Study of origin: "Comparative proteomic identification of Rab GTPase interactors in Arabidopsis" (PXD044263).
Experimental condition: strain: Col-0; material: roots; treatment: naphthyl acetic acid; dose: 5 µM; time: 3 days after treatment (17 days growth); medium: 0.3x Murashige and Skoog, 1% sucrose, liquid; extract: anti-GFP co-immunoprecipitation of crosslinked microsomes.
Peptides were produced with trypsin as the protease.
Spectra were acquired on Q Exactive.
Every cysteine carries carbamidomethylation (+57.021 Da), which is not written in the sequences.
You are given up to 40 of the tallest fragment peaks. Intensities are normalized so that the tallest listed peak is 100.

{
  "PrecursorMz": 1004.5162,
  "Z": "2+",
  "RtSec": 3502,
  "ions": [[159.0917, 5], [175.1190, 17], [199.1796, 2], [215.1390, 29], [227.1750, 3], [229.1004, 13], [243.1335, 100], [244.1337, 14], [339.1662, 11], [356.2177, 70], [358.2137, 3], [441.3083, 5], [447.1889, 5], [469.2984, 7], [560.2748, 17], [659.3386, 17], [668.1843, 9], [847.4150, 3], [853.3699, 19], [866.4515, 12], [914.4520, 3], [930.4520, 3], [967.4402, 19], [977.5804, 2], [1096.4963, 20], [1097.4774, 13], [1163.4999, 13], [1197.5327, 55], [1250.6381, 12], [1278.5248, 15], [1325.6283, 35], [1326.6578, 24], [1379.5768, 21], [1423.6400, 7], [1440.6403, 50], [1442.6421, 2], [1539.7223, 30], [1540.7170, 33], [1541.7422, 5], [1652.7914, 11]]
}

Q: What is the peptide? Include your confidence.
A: LELLVDKTENMQGNTFR
Confidence: 99%

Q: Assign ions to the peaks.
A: y1 175.1190, int(LL-CO) 199.1796, a2 215.1390, int(LL) 227.1750, b2 243.1335, b3 356.2177, a4 441.3083, b4 469.2984, y8 967.4402, y10 1197.5327, y11 1325.6283, y12-NH3 1423.6400, y12 1440.6403, y13 1539.7223, y13 isotope 1540.7170, y14 1652.7914

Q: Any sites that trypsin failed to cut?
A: Yes, 1: after K7.

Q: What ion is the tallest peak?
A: m/z 243.1335: b2, the first 2 residues (LE), charge 1+.

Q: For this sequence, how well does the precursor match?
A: The deviation from the calculated m/z of 1004.5120 is +4.1 ppm.